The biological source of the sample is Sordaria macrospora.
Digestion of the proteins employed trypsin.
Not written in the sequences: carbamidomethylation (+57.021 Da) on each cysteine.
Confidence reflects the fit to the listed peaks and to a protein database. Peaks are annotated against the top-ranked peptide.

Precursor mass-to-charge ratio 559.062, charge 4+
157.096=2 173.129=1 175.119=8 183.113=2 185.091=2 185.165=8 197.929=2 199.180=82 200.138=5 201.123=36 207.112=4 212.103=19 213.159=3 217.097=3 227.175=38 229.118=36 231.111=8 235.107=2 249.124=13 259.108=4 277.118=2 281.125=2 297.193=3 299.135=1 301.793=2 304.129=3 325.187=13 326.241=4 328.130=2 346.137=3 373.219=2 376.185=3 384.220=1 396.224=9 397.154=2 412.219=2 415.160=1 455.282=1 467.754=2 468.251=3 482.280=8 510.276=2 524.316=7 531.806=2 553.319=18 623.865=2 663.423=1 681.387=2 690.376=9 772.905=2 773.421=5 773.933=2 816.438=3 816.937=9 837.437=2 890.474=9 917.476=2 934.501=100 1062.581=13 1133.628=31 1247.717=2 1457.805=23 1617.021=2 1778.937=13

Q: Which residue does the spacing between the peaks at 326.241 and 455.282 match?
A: The residue mass of glutamate (E) is 129.043, which matches the gap of 129.041.

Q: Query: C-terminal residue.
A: Residue: arginine (R).

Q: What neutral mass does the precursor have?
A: Neutral mass: 2232.219 Da; formula: (m/z − 1.00728) × 4.

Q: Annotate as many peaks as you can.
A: 157.096 (int SP-CO), 175.119 (y1), 185.091 (int SP), 185.165 (int IV-CO), 199.180 (a2), 200.138 (int AK), 201.123 (int VE-CO), 207.112 (int FS-CO), 212.103 (int PN), 213.159 (int IV), 217.097 (int FS-H2O), 227.175 (b2), 229.118 (int VE), 235.107 (int FS), 249.124 (int EF-CO), 259.108 (int EF-H2O), 277.118 (int EF), 281.125 (int SPN-H2O), 297.193 (int AKP), 299.135 (int SPN), 325.187 (int PNI), 326.241 (b3), 373.219 (int KPF), 376.185 (int VEF), 396.224 (int PNIA), 412.219 (int SPNI), 455.282 (b4), 467.754 (y8(2+)), 482.280 (y4), 524.316 (int PNIAK), 531.806 (y9(2+)), 553.319 (y5), 623.865 (y11(2+)), 690.376 (y6), 816.438 (y15(2+)), 837.437 (y7), 917.476 (y8-NH3), 934.501 (y8), 1062.581 (y9), 1133.628 (y10), 1457.805 (y13), 1778.937 (y16)

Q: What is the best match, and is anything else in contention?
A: IIVEFSSPNIAKPFHAGHLR, probability 0.99

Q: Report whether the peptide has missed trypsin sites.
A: None present.

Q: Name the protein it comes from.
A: arginine--tRNA ligase (SMACR_08028, A0A8S8ZRE2), residues 248 to 267.

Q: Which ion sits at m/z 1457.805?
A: What appears at m/z 1457.805 is y13, namely the last 13 residues (PNIAKPFHAGHLR), charge 1+.

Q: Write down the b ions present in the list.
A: b2, b3 and b4.